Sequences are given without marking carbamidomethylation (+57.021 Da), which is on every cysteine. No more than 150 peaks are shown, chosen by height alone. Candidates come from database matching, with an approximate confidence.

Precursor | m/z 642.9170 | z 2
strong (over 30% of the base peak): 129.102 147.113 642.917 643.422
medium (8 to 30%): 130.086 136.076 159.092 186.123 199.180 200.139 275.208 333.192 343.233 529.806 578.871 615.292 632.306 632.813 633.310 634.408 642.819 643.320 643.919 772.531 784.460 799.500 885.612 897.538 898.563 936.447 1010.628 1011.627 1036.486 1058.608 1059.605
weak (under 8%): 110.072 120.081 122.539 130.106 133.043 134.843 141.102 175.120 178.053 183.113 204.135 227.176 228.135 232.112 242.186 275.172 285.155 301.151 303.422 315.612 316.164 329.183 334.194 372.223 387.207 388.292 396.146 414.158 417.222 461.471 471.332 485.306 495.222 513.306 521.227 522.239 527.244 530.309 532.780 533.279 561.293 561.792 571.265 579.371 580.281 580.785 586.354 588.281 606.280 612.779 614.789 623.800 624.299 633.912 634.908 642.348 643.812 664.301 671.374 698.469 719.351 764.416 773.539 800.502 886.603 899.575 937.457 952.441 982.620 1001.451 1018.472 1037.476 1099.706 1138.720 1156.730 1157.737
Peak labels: y1 at 147.113; y2 at 275.208; y3 at 388.292; y7 at 772.531; y8 at 885.612; y10 at 1099.706; y11 at 1156.730; y11²⁺ at 578.871; b2 at 186.123; b3 at 301.151; b5 at 513.306; b7 at 671.374; b8 at 784.460; b9 at 897.538; b10 at 1010.628; b11 at 1138.720; y1-H2O at 129.102; y1-NH3 at 130.086; a5 at 485.306; prec-H2O²⁺ at 633.912; prec-NH3²⁺ at 634.408; prec²⁺ at 642.917; y1-H2O 13C at 130.106; y11²⁺ 13C at 579.371; prec-NH3²⁺ 13C at 634.908; prec²⁺ 13C at 643.422; prec²⁺ 13C2 at 643.919; y7 13C at 773.539; b10 13C at 1011.627; y11 13C at 1157.737
Candidates, best first:
1. KGDVLGTLILKK (almost certain)
Monoisotopic mass: 1283.8177 Da; Backbone bonds with an ion: 10 of 11; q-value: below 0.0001; Organism: Bacillus atrophaeus; Measured neutral mass: 1283.819 Da; Residues the ladder does not order: G6-T7

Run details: Source organism: Bacillus atrophaeus ATCC 9372. Sample details: strain: ATCC 9372; material: spores; extract: SDS-PAGE single band, trypsin digest. The proteins underwent trypsin digestion. The experiment used Q Exactive HF as its mass spectrometer.